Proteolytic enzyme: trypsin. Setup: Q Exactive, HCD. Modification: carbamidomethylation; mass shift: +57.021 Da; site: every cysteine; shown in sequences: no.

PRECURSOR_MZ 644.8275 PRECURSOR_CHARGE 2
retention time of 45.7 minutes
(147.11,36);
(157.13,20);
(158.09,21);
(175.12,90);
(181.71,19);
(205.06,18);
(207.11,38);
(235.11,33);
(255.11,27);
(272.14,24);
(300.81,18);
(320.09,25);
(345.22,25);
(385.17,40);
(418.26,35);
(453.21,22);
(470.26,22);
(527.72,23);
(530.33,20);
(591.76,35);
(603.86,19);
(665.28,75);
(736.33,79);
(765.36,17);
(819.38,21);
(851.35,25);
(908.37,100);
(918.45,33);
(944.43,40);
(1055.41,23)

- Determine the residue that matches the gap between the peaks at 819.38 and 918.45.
  The difference is 99.07, which corresponds to valine (V), residue mass 99.07.

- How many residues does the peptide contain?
  Its length is 11 residues.

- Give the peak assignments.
  175.12  y1 +R
345.22  y3 +LG
819.38  y7
918.45  y8 +V
272.14  b2 +DR
470.26  b4 +VV
944.43  b8
158.09  y1-NH3
255.11  b2-NH3

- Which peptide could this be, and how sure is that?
  DRVVEESELGR
Reliability: firm, 99%

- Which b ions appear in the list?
  b2, b4 and b8.

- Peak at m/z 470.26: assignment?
  At m/z 470.26: b4, corresponding to the first 4 residues (DRVV), charge 1+.

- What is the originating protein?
  Complement component C9 (C9, Q62930), residues 142 to 152.

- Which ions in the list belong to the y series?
  y1, y3, y7 and y8.